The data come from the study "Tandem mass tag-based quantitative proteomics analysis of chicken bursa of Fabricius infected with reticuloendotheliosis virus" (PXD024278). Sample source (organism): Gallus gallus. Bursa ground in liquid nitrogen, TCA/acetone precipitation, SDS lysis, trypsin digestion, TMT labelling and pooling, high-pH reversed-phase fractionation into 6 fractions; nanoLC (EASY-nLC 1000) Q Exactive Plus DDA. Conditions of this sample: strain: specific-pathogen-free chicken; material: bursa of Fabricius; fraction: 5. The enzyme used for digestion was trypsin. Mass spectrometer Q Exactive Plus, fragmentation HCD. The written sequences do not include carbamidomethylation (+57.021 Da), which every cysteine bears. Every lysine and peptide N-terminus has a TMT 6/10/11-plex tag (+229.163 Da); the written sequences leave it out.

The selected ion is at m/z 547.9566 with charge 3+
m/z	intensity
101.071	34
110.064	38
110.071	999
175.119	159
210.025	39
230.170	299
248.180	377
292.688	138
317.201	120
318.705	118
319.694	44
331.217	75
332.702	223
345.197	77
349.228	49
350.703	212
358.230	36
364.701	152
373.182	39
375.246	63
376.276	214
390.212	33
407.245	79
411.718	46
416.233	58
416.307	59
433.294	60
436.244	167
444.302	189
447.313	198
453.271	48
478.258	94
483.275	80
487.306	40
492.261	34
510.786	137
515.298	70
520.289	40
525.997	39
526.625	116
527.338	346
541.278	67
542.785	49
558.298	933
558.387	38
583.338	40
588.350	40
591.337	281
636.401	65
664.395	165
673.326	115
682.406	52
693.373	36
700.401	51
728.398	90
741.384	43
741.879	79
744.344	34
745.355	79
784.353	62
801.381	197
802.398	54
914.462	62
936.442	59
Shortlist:
* TIM[Oxidation]HIQDPASQR (confidence 99%)
Modifications: oxidation on M3
Formula: C66[13C]4H117N20[15N]O22S
Explained intensity: 56%
Bond coverage: 9 of 11
Explained peaks:
101.071	34	Q immonium
110.064	38	?
110.071	999	H immonium
175.119	159	y1
210.025	39	?
230.170	299	intact tag
248.180	377	?
292.688	138	?
317.201	120	?
318.705	118	?
319.694	44	?
331.217	75	b1
332.702	223	?
345.197	77	?
349.228	49	?
350.703	212	?
358.230	36	?
364.701	152	b4++
373.182	39	y3-NH3
375.246	63	?
376.276	214	?
390.212	33	y3
407.245	79	?
411.718	46	?
416.233	58	?
416.307	59	a2
433.294	60	?
436.244	167	?
444.302	189	b2
447.313	198	?
453.271	48	?
478.258	94	?
483.275	80	?
487.306	40	?
492.261	34	?
510.786	137	?
515.298	70	?
520.289	40	?
525.997	39	?
526.625	116	p-CH4SO+++
527.338	346	b3-CH4SO
541.278	67	y5-NH3
542.785	49	b7++
558.298	933	y5
558.387	38	?
583.338	40	?
588.350	40	?
591.337	281	b3
636.401	65	?
664.395	165	b4-CH4SO
673.326	115	y6
682.406	52	?
693.373	36	?
700.401	51	a4
728.398	90	b4
741.384	43	?
741.879	79	?
744.344	34	?
745.355	79	?
784.353	62	y7-NH3
801.381	197	y7
802.398	54	?
914.462	62	y8
936.442	59	?